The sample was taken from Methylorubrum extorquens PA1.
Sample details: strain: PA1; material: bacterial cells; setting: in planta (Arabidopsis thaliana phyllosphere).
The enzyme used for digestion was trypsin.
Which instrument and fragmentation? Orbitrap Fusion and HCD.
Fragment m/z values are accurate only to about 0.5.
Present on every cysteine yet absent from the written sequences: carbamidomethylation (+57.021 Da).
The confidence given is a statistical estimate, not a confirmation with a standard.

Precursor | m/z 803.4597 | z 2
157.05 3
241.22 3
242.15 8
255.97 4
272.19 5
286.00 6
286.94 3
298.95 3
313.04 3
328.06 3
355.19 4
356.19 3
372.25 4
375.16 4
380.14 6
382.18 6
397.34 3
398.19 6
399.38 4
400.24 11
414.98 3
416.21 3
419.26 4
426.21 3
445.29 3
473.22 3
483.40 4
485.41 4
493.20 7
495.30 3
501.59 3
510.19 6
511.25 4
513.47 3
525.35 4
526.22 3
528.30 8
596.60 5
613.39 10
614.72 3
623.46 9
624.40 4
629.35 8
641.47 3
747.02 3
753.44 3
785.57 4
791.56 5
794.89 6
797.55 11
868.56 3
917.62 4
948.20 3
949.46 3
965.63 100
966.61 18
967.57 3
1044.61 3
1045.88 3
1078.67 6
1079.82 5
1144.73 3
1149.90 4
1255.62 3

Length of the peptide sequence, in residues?
16 residues in total.

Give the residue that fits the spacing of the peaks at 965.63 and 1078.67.
The spacing comes out at 113.04. That corresponds to leucine or isoleucine (L/I), residue mass 113.08.

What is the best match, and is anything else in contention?
LQGGTALPAPAPIFPR
Conf.: 99%

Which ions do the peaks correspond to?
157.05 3 y1-H2O
241.22 3 ?
242.15 8 b2
255.97 4 ?
272.19 5 y2
286.00 6 ?
286.94 3 ?
298.95 3 ?
313.04 3 ?
328.06 3 ?
355.19 4 ?
356.19 3 b4
372.25 4 ?
375.16 4 ?
380.14 6 ?
382.18 6 ?
397.34 3 ?
398.19 6 ?
399.38 4 ?
400.24 11 ?
414.98 3 ?
416.21 3 ?
419.26 4 y3
426.21 3 ?
445.29 3 ?
473.22 3 ?
483.40 4 y9++
485.41 4 ?
493.20 7 ?
495.30 3 ?
501.59 3 ?
510.19 6 ?
511.25 4 ?
513.47 3 ?
525.35 4 ?
526.22 3 ?
528.30 8 b6
596.60 5 ?
613.39 10 a7
614.72 3 ?
623.46 9 b7-H2O
624.40 4 ?
629.35 8 y5
641.47 3 b7
747.02 3 y15++
753.44 3 ?
785.57 4 ?
791.56 5 b9-H2O
794.89 6 ?
797.55 11 y7
868.56 3 y8
917.62 4 ?
948.20 3 ?
949.46 3 ?
965.63 100 y9
966.61 18 y9 M+1
967.57 3 ?
1044.61 3 ?
1045.88 3 ?
1078.67 6 y10
1079.82 5 y10 M+1
1144.73 3 ?
1149.90 4 ?
1255.62 3 ?

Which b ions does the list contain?
b2, b4, b6 and b7.